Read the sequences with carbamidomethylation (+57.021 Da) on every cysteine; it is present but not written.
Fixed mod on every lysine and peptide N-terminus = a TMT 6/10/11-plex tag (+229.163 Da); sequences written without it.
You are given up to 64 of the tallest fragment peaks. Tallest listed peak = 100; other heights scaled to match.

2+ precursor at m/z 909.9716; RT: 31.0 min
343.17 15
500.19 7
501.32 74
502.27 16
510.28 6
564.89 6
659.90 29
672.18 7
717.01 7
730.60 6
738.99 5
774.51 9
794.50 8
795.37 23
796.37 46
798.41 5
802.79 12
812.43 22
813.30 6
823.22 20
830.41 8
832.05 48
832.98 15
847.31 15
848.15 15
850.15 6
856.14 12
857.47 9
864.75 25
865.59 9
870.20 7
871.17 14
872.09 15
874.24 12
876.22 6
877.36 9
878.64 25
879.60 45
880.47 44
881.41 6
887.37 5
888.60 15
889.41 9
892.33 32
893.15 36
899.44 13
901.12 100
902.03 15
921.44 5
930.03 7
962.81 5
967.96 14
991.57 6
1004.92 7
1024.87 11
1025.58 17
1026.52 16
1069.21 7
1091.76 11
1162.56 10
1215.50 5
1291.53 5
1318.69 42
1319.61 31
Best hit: RDHRPPCAQEAPR 95%
Formula: C72[13C]4H124N27[15N]O22S | Calculated mass: 1817.9270 Da | Precursor error: +0.9 ppm | Matched intensity: 33% | Measured neutral mass: 1817.929 Da | Order not fixed by the main ion series: R1-D2, H3-R4, P5-E10
Assigned peaks:
- 343.17: y3
- 1025.58: y9
- 1318.69: y11
- 659.90: y11²⁺
- 501.32: b2
- 794.50: b4
- 738.99: b10²⁺
- 774.51: b11²⁺
- 823.22: b12²⁺
- 901.12: prec-H2O²⁺
- 502.27: b2 13C
- 1319.61: y11 13C

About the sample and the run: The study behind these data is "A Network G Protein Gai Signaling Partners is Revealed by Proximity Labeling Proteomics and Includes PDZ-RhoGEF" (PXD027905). The material is from Homo sapiens. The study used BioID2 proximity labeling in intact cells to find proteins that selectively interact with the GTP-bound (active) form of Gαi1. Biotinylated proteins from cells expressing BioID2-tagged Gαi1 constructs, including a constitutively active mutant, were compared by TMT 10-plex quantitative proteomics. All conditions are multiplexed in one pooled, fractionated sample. Reduction with DTT, chloroacetamide alkylation, trypsin digestion, C18 desalting, TMT10plex labeling, pooled, high-pH reversed-phase fractionation into 8 fractions; nano-LC C18 50 cm, Orbitrap Fusion, multinotch SPS-MS3 quantitation. Cleavage enzyme: trypsin. Acquisition: CID on Orbitrap Fusion. MS2 resolution: low (0.5 m/z tolerance).